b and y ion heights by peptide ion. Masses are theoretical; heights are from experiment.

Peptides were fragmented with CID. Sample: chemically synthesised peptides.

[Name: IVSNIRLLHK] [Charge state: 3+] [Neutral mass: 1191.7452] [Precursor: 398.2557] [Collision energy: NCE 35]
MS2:
(147.113 | 6) <y1>
(199.132 | 1) <y3^2>
(213.160 | 172) <b2>
(284.172 | 2) <y2>
(300.192 | 3) <b3>
(333.724 | 3) <y5^2>
(342.214 | 4) <b6^2>
(414.235 | 2) <b4>
(447.288 | 7) <y7^2>
(455.298 | 1) <b8^2>
(490.804 | 1000) <y8^2>
(510.340 | 10) <y4>
(523.827 | 32) <b9^2>
(527.319 | 1) <b5>
(540.338 | 205) <y9^2>
(666.441 | 1) <y5>
(683.420 | 1) <b6>
(779.525 | 1) <y6>
(796.504 | 1) <b7>
(893.568 | 1) <y7>
(909.588 | 2) <b8>
(980.600 | 1) <y8>

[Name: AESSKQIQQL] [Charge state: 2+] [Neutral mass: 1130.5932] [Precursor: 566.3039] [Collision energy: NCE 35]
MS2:
(201.087 | 131) <b2>
(252.127 | 3) <b5^2>
(260.160 | 257) <y2>
(288.119 | 36) <b3>
(316.156 | 1) <b6^2>
(375.151 | 27) <b4>
(379.232 | 6) <y6^2>
(388.219 | 278) <y3>
(422.748 | 18) <y7^2>
(436.727 | 102) <b8^2>
(466.264 | 218) <y8^2>
(500.757 | 1000) <b9^2>
(501.303 | 366) <y4>
(503.246 | 99) <b5>
(530.785 | 38) <y9^2>
(629.362 | 105) <y5>
(631.305 | 117) <b6>
(744.389 | 562) <b7>
(757.457 | 64) <y6>
(844.489 | 75) <y7>
(872.447 | 835) <b8>
(931.521 | 332) <y8>
(1000.506 | 36) <b9>
(1060.563 | 1) <y9>

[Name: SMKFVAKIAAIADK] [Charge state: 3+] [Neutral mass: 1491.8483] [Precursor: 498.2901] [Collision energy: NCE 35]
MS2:
(147.113 | 54) <y1>
(167.092 | 17) <y3^2>
(174.091 | 10) <b3^2>
(219.080 | 77) <b2>
(259.153 | 20) <y5^2>
(262.140 | 90) <y2>
(294.671 | 35) <y6^2>
(297.159 | 29) <b5^2>
(333.177 | 130) <y3>
(347.175 | 66) <b3>
(351.213 | 239) <y7^2>
(396.725 | 79) <b7^2>
(415.261 | 114) <y8^2>
(446.261 | 242) <y4>
(453.267 | 664) <b8^2>
(488.786 | 494) <b9^2>
(500.314 | 9) <y10^2>
(517.298 | 488) <y5>
(524.305 | 115) <b10^2>
(573.848 | 864) <y11^2>
(580.847 | 125) <b11^2>
(588.335 | 1000) <y6>
(593.312 | 297) <b5>
(616.365 | 217) <b12^2>
(637.895 | 796) <y12^2>
(664.349 | 427) <b6>
(673.879 | 399) <b13^2>
(701.419 | 541) <y7>
(703.415 | 126) <y13^2>
(792.444 | 219) <b7>
(829.514 | 82) <y8>
(900.551 | 25) <y9>
(905.528 | 21) <b8>
(976.565 | 20) <b9>
(999.620 | 8) <y10>
(1047.602 | 5) <b10>
(1146.688 | 8) <y11>

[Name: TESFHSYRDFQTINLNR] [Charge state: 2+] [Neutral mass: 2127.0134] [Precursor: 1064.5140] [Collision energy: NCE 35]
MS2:
(402.246 | 17) <y3>
(465.198 | 18) <b4>
(503.277 | 11) <y8^2>
(516.289 | 82) <y4>
(562.244 | 9) <b9^2>
(602.257 | 47) <b5>
(629.373 | 93) <y5>
(689.289 | 57) <b6>
(720.373 | 12) <y11^2>
(730.421 | 59) <y6>
(750.331 | 47) <b12^2>
(763.889 | 67) <y12^2>
(832.419 | 82) <y13^2>
(852.352 | 54) <b7>
(858.479 | 168) <y7>
(863.895 | 50) <b14^2>
(905.953 | 48) <y14^2>
(920.437 | 95) <b15^2>
(949.469 | 1000) <y15^2>
(977.458 | 44) <b16^2>
(1005.548 | 779) <y8>
(1008.453 | 143) <b8>
(1013.990 | 21) <y16^2>
(1120.575 | 120) <y9>
(1123.480 | 560) <b9>
(1270.549 | 37) <b10>
(1276.676 | 4) <y10>
(1398.607 | 71) <b11>
(1439.739 | 14) <y11>
(1499.655 | 21) <b12>
(1526.771 | 5) <y12>
(1612.739 | 47) <b13>
(1663.830 | 5) <y13>
(1726.782 | 45) <b14>
(1839.866 | 20) <b15>
(1953.909 | 71) <b16>

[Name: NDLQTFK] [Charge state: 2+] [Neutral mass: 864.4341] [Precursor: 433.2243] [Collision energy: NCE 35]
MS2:
(147.113 | 48) <y1>
(230.077 | 416) <b2>
(262.147 | 3) <y4^2>
(294.181 | 86) <y2>
(318.689 | 16) <y5^2>
(343.161 | 291) <b3>
(376.203 | 55) <y6^2>
(395.229 | 347) <y3>
(471.220 | 50) <b4>
(523.287 | 467) <y4>
(572.267 | 34) <b5>
(636.372 | 1000) <y5>
(719.336 | 40) <b6>
(751.398 | 121) <y6>

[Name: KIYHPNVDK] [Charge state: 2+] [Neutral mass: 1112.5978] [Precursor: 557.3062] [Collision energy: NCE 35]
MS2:
(242.186 | 72) <b2>
(262.140 | 70) <y2>
(355.185 | 41) <y6^2>
(361.208 | 23) <y3>
(377.206 | 51) <b6^2>
(405.250 | 36) <b3>
(436.717 | 139) <y7^2>
(475.251 | 106) <y4>
(484.253 | 102) <b8^2>
(493.259 | 442) <y8^2>
(542.309 | 1000) <b4>
(572.304 | 545) <y5>
(709.363 | 239) <y6>
(852.473 | 142) <b7>
(872.426 | 617) <y7>
(967.500 | 301) <b8>
(985.510 | 317) <y8>

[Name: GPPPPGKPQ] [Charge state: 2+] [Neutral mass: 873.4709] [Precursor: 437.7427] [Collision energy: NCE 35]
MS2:
(147.076 | 12) <y1>
(155.081 | 105) <b2>
(215.126 | 1) <y4^2>
(244.129 | 32) <y2>
(252.134 | 91) <b3>
(263.653 | 9) <y5^2>
(312.179 | 29) <y6^2>
(316.182 | 1) <b7^2>
(349.187 | 34) <b4>
(360.706 | 1000) <y7^2>
(364.708 | 1) <b8^2>
(372.224 | 4) <y3>
(409.232 | 23) <y8^2>
(429.246 | 27) <y4>
(446.240 | 3) <b5>
(503.261 | 3) <b6>
(526.298 | 53) <y5>
(623.351 | 243) <y6>
(631.356 | 30) <b7>
(720.404 | 281) <y7>
(728.409 | 2) <b8>
(817.457 | 1) <y8>

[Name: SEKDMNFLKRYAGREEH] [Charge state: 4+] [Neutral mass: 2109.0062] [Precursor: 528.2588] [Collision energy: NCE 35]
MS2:
(156.077 | 42) <y1>
(173.092 | 2) <b3^2>
(217.082 | 43) <b2>
(285.119 | 19) <y2>
(287.800 | 3) <y7^3>
(296.126 | 4) <b5^2>
(314.146 | 5) <y5^2>
(339.834 | 10) <y8^3>
(345.177 | 19) <b3>
(353.147 | 7) <b6^2>
(365.183 | 6) <b9^3>
(382.532 | 10) <y9^3>
(414.162 | 24) <y3>
(417.217 | 6) <b10^3>
(420.227 | 18) <y10^3>
(426.681 | 11) <b7^2>
(431.196 | 46) <y7^2>
(460.204 | 57) <b4>
(469.249 | 26) <y11^3>
(471.571 | 139) <b11^3>
(483.223 | 22) <b8^2>
(507.264 | 156) <y12^3>
(509.247 | 107) <y8^2>
(514.257 | 53) <b13^3>
(547.271 | 10) <b9^2>
(550.944 | 242) <y13^3>
(566.291 | 20) <b14^3>
(570.263 | 29) <y4>
(573.294 | 124) <y9^2>
(589.286 | 301) <y14^3>
(591.244 | 42) <b5>
(609.305 | 95) <b15^3>
(625.322 | 15) <b10^2>
(629.836 | 95) <y10^2>
(631.984 | 1000) <y15^3>
(652.320 | 244) <b16^3>
(674.999 | 45) <y16^3>
(698.322 | 21) <y6>
(703.370 | 65) <y11^2>
(705.287 | 45) <b6>
(706.853 | 26) <b11^2>
(742.372 | 33) <b12^2>
(760.392 | 61) <y12^2>
(825.912 | 43) <y13^2>
(848.933 | 2) <b14^2>
(852.356 | 16) <b7>
(861.385 | 23) <y7>
(883.426 | 91) <y14^2>
(965.440 | 2) <b8>
(1145.581 | 1) <y9>

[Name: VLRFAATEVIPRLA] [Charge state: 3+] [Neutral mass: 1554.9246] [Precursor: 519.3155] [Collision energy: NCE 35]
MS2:
(180.124 | 1) <y3^2>
(185.134 | 12) <b3^2>
(203.139 | 7) <y2>
(213.160 | 26) <b2>
(228.650 | 53) <y4^2>
(285.192 | 33) <y5^2>
(294.187 | 4) <b5^2>
(334.726 | 24) <y6^2>
(359.240 | 24) <y3>
(369.261 | 18) <b3>
(380.229 | 20) <b7^2>
(399.248 | 25) <y7^2>
(444.751 | 116) <b8^2>
(449.771 | 50) <y8^2>
(456.293 | 1000) <y4>
(485.290 | 96) <y9^2>
(494.285 | 631) <b9^2>
(550.827 | 431) <b10^2>
(569.377 | 203) <y5>
(587.366 | 10) <b5>
(594.343 | 6) <y11^2>
(599.353 | 14) <b11^2>
(658.404 | 30) <b6>
(668.445 | 114) <y6>
(672.393 | 17) <y12^2>
(677.404 | 34) <b12^2>
(728.935 | 3) <y13^2>
(733.946 | 49) <b13^2>
(759.451 | 27) <b7>
(797.488 | 27) <y7>
(888.494 | 72) <b8>
(898.536 | 3) <y8>
(969.573 | 13) <y9>
(987.562 | 129) <b9>
(1100.646 | 9) <b10>

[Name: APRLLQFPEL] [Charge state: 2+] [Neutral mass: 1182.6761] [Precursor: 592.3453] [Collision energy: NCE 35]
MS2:
(261.145 | 10) <y2>
(276.187 | 4) <b5^2>
(325.198 | 31) <b3>
(340.216 | 41) <b6^2>
(358.197 | 675) <y3>
(413.750 | 28) <b7^2>
(438.282 | 18) <b4>
(462.277 | 171) <b8^2>
(505.266 | 402) <y4>
(508.300 | 1) <y8^2>
(526.798 | 541) <b9^2>
(551.366 | 136) <b5>
(556.827 | 17) <y9^2>
(633.324 | 49) <y5>
(679.425 | 451) <b6>
(746.408 | 11) <y6>
(826.493 | 1000) <b7>
(859.492 | 29) <y7>
(923.546 | 3) <b8>
(1015.594 | 9) <y8>
(1052.589 | 23) <b9>
(1112.646 | 1) <y9>

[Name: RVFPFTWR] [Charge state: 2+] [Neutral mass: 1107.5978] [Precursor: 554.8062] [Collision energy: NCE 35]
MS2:
(175.119 | 355) <y1>
(250.653 | 26) <b4^2>
(256.177 | 96) <b2>
(305.161 | 18) <y4^2>
(324.187 | 15) <b5^2>
(353.687 | 66) <y5^2>
(361.198 | 136) <y2>
(403.245 | 489) <b3>
(427.221 | 169) <y6^2>
(462.246 | 120) <y3>
(500.298 | 205) <b4>
(609.314 | 97) <y4>
(647.366 | 439) <b5>
(706.367 | 713) <y5>
(748.414 | 1000) <b6>
(853.436 | 819) <y6>
(934.493 | 669) <b7>
(952.504 | 884) <y7>

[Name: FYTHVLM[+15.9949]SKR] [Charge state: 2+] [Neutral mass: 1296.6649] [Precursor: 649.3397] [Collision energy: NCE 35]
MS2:
(303.214 | 26) <y2>
(311.139 | 65) <b2>
(375.221 | 14) <y6^2>
(381.203 | 9) <b6^2>
(390.246 | 158) <y3>
(412.187 | 192) <b3>
(443.750 | 436) <y7^2>
(494.274 | 1000) <y8^2>
(498.236 | 20) <b8^2>
(537.281 | 238) <y4>
(549.246 | 268) <b4>
(562.284 | 21) <b9^2>
(575.805 | 279) <y9^2>
(650.365 | 14) <y5>
(749.434 | 500) <y6>
(761.398 | 188) <b6>
(886.493 | 290) <y7>
(908.433 | 105) <b7>
(987.540 | 224) <y8>
(995.466 | 50) <b8>
(1123.560 | 225) <b9>
(1150.604 | 57) <y9>